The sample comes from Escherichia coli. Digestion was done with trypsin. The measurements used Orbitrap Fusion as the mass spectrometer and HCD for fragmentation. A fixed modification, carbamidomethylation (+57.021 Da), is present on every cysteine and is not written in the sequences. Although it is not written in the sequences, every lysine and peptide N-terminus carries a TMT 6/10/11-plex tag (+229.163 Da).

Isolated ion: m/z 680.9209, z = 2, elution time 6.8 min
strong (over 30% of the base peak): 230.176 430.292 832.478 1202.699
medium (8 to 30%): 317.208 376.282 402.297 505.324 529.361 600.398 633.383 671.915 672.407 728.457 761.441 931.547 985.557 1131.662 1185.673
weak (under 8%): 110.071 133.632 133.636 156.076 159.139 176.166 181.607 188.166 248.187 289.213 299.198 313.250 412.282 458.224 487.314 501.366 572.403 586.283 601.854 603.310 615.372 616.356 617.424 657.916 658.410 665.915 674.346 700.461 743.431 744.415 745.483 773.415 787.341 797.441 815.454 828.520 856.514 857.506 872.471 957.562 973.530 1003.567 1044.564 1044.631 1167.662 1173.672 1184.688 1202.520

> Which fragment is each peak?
{"289.213": "a1", "317.208": "b1", "376.282": "y1", "402.297": "a2", "412.282": "b2-H2O", "430.292": "b2", "487.314": "y2-H2O", "501.366": "a3", "505.324": "y2", "529.361": "b3", "572.403": "a4", "600.398": "b4", "615.372": "y3-H2O", "616.356": "y3-NH3", "633.383": "y3", "671.915": "precursor-H2O++", "672.407": "precursor-NH3++", "700.461": "a5", "728.457": "b5", "743.431": "y4-H2O", "744.415": "y4-NH3", "761.441": "y4", "815.454": "y5-NH3", "828.520": "a6", "832.478": "y5", "856.514": "b6", "931.547": "y6", "957.562": "a7", "985.557": "b7", "1044.631": "y7"}

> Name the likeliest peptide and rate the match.
SLVAQQEK
How sure: 0.99
Competing matches: -

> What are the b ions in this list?
b1, b2, b3, b4, b5, b6 and b7.

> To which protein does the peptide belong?
Thiol:disulfide interchange protein DsbA (dsbA, P0AEG5), residues 152 to 159.

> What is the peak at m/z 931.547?
At m/z 931.547 the ion is y6, which denotes the last 6 residues (VAQQEK), charge 1+.